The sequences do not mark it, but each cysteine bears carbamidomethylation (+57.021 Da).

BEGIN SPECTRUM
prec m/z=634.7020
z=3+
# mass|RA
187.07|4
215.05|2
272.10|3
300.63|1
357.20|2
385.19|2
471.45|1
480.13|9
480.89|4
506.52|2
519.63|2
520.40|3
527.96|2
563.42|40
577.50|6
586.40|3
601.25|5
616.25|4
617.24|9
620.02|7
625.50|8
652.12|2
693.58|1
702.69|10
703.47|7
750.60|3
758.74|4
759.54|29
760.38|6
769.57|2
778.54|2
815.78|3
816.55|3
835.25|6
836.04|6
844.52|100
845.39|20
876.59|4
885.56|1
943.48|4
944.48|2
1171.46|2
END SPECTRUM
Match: TIGILTK[+4.0251]PDLMDR[+6.0201]GTEK[+4.0251] (confidence 0.99)
Mods: a SILAC label on K7, a heavy SILAC label on R13 and a SILAC label on K17
Calculated monoisotopic mass: 1901.0839 Da
Precursor mass error: +0.1 ppm
Cleavages seen: 8 of 16
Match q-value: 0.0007
Protein match: Interferon-induced GTP-binding protein Mx2 (MX2, P20592)
Position in protein: 289-305
Taxon: Homo sapiens
Neutral mass: 1901.084 Da
What each peak is: a(2) 187.07; b(2) 215.05; b(3) 272.10; b(4) 385.19; y(8)(2+) or b(5)-H2O 480.13; y(15)(3+) 563.42; y(10)-H2O(2+) 577.50; y(10)(2+) 586.40; y(16)(3+) 601.25; y(12)(2+) 702.69; y(13)-H2O(2+) 750.60; y(13)(2+) 759.54; y(15)(2+) 844.52; b(16)(2+) 876.59; b(9) 943.48; b(9) isotope 944.48; y(10) 1171.46

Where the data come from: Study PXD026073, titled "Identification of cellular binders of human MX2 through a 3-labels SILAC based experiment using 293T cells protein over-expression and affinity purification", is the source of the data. The specimen is from Homo sapiens. Sample details: strain: 293T; material: cell lysate; extract: streptavidin affinity purification. Proteins were digested with trypsin. Source instrument: LTQ Orbitrap Velos. Fragments were measured at unit resolution, so match them within 0.5 m/z.